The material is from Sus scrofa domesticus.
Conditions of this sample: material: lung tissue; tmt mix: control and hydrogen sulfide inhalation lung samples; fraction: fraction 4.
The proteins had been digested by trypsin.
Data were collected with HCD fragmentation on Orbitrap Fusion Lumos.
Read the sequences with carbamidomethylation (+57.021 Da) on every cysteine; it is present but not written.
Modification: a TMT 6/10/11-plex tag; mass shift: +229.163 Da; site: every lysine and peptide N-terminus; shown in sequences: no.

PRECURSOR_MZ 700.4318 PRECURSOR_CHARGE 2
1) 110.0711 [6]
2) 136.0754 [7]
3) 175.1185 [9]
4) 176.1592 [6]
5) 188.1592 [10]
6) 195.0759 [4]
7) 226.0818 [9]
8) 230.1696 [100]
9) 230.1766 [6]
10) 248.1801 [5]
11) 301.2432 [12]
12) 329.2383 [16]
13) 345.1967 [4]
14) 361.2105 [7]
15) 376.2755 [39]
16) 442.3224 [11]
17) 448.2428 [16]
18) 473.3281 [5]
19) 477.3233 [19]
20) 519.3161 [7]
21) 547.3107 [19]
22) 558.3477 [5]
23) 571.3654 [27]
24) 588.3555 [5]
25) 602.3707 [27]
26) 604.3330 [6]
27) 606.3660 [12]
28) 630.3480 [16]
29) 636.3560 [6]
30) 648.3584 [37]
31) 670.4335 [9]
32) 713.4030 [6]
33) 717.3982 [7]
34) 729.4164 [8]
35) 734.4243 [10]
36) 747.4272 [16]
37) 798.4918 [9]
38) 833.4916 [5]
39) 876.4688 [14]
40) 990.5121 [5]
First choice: VLEVQPEK (high, 99%)
Precursor mass error: +0.2 ppm
Matched intensity: 47%
Cleavages seen: 6 of 7
Observed mass: 1398.849 Da
Stretches of unproven order: P6-E7
Ions assigned:
cleaved tag 230.1696
a1 301.2432
b1 329.2383
y1 376.2755
b2 442.3224
b3 571.3654
y3 602.3707
b4 670.4335
y4-NH3 713.4030
b5 798.4918